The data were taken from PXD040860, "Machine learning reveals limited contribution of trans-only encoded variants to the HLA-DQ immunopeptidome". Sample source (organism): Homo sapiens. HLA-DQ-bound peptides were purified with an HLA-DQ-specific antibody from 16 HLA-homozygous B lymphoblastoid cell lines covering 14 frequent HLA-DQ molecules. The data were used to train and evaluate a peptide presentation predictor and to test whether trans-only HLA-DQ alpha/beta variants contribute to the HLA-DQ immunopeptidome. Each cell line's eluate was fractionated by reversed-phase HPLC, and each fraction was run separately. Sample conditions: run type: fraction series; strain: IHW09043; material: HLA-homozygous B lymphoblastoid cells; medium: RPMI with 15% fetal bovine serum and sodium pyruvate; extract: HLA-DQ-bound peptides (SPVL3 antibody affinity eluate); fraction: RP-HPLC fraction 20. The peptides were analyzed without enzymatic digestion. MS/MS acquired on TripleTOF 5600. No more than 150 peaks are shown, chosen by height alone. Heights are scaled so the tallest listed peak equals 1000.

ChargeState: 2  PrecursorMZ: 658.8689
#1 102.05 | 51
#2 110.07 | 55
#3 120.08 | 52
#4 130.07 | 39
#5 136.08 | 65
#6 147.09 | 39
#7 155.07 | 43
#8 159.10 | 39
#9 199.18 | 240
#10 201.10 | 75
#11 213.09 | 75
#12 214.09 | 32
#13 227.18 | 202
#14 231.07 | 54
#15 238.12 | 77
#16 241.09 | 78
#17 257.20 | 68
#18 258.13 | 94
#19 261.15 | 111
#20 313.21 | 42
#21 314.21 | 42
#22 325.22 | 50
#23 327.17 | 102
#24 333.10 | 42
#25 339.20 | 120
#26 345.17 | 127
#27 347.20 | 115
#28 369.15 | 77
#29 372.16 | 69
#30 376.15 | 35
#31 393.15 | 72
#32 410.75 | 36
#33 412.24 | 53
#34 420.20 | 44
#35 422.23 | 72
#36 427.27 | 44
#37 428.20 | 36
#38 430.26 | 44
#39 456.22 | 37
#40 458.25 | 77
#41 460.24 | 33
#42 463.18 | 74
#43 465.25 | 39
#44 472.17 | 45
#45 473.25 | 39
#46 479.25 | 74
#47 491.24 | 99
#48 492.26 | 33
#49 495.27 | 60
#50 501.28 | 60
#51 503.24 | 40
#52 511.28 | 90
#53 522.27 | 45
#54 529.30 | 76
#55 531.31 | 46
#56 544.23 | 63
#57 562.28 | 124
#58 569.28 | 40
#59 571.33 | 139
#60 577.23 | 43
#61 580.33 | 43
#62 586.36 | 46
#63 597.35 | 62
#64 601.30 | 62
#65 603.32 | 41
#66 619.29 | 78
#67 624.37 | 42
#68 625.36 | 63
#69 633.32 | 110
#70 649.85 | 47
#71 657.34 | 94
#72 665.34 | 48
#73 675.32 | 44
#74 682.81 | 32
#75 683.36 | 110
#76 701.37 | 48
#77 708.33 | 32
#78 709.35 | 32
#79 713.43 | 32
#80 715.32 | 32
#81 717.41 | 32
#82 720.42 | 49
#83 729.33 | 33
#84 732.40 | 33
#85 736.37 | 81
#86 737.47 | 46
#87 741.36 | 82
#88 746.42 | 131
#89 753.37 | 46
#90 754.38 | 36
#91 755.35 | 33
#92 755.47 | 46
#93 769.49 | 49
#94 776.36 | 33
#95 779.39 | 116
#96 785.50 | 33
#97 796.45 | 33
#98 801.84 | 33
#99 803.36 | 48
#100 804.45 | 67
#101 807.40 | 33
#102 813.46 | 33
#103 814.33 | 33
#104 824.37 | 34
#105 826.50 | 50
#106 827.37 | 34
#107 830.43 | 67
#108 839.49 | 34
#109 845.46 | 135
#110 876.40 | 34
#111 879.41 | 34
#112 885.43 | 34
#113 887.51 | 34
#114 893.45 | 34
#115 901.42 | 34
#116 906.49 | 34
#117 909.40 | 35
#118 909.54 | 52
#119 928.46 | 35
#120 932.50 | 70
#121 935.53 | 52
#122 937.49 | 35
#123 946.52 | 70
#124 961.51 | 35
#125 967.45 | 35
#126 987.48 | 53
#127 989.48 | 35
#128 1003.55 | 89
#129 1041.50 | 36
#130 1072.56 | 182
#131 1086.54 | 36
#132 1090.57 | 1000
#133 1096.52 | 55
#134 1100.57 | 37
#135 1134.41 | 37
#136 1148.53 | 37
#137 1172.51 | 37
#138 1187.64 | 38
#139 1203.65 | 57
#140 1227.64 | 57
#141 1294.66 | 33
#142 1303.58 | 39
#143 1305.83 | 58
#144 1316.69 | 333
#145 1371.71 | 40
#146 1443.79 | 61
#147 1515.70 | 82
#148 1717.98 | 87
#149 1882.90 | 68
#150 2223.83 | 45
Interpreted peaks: 261.15 [y2] | 491.24 [y4] | 562.28 [y5] | 633.32 [y6] | 746.42 [y7] | 946.52 [y9] | 1003.55 [y10] | 1090.57 [y11] | 1203.65 [y12] | 227.18 [b2] | 314.21 [b3] | 755.47 [b8] | 826.50 [b9] | 465.25 [y9-NH3²⁺] | 1072.56 [y11-H2O] | 737.47 [b8-H2O] | 909.54 [b10-H2O] | 199.18 [a2] | 345.17 [ISGS internal] | 102.05 [immonium E]
Candidates:
1. IISGSLLAATEKN (fairly confident)
Backbone bonds with an ion: 9 of 12 | Source protein: B-lymphocyte antigen CD20 (MS4A1, P11836) | Location: 95-107 | Taxon: Homo sapiens | Order not shown by the fragments: S5-L6, T10-E11, K12-N13